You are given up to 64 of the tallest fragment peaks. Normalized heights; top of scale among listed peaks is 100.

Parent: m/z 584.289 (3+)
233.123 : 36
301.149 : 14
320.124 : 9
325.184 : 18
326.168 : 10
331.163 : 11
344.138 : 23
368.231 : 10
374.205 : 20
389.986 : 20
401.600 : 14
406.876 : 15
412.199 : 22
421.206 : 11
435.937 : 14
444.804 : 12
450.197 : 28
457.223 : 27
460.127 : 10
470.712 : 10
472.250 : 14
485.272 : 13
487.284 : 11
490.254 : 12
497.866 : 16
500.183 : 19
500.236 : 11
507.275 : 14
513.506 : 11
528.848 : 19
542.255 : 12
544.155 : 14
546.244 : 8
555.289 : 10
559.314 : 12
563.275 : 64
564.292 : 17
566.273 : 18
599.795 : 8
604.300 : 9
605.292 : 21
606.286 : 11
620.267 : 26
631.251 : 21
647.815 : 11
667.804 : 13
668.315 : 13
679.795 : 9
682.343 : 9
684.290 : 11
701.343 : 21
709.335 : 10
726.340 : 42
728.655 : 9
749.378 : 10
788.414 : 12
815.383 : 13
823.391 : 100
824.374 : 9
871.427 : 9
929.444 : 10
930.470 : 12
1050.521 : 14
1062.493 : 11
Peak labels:
450.197: y4
563.275: y5
726.340: y6
823.391: y7
412.199: y7++
1050.521: y9
647.815: y11++
457.223: b4
701.343: b6
815.383: b7
301.149: y3-H2O
325.184: int(PNL)
374.205: int(LPY)
472.250: int(FPNL)
487.284: int(LPYL)
620.267: int(PYLMD)
Candidate peptides:
- LDLDFPNLPYLMDGK | 0.99
Modified residues: none
Molecular formula: C81H123N17O24S
Theoretical neutral mass: 1749.8648 Da
Matched intensity: 41%
Bonds covered: 7 of 14
Precursor neutral mass: 1749.845 Da
Stretches of unproven order: L1-D4, F5-P6, M12-K15

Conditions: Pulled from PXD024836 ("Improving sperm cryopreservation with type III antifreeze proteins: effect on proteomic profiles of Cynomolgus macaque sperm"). Sample conditions: organism: Macaca fascicularis; material: sperm. Digestion: trypsin. For these measurements the instrument was timsTOF Pro.